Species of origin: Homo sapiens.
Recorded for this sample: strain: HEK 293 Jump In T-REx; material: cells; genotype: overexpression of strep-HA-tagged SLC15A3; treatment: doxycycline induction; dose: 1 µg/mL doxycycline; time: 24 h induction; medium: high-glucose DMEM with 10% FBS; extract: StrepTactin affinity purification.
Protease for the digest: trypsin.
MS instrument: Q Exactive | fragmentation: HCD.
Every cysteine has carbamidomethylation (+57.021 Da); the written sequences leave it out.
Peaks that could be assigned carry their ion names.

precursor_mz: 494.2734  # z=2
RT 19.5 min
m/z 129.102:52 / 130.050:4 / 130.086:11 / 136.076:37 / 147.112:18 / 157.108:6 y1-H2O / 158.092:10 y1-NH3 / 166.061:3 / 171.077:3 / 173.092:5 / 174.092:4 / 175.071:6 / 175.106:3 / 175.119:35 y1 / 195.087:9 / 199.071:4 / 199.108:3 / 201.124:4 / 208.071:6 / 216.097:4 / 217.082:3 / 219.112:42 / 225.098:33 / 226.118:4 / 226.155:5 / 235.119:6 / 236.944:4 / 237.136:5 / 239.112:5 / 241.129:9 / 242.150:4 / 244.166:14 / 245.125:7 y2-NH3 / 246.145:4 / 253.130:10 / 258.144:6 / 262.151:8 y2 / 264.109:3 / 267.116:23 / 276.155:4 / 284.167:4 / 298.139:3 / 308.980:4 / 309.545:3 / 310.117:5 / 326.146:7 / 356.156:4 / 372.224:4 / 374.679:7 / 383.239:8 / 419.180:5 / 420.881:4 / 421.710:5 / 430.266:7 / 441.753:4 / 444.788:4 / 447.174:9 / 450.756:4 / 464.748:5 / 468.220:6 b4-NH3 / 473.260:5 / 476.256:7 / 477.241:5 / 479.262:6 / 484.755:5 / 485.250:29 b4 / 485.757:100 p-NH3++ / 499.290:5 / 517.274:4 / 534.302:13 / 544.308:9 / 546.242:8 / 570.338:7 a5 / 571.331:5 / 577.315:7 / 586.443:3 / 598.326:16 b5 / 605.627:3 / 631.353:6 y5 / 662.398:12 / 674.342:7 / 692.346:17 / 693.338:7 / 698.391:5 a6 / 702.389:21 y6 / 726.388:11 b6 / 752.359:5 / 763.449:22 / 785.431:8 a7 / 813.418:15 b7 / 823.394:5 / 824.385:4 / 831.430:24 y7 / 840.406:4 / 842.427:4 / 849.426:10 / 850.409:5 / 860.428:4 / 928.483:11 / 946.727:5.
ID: REAQLQSR
Certainty: strong
Other candidates: -
Modified residues: none
Calculated mass: 986.5257 Da
Precursor mass error: +6.6 ppm
Matched intensity: 32%
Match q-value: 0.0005
Order not fixed by the main ion series: none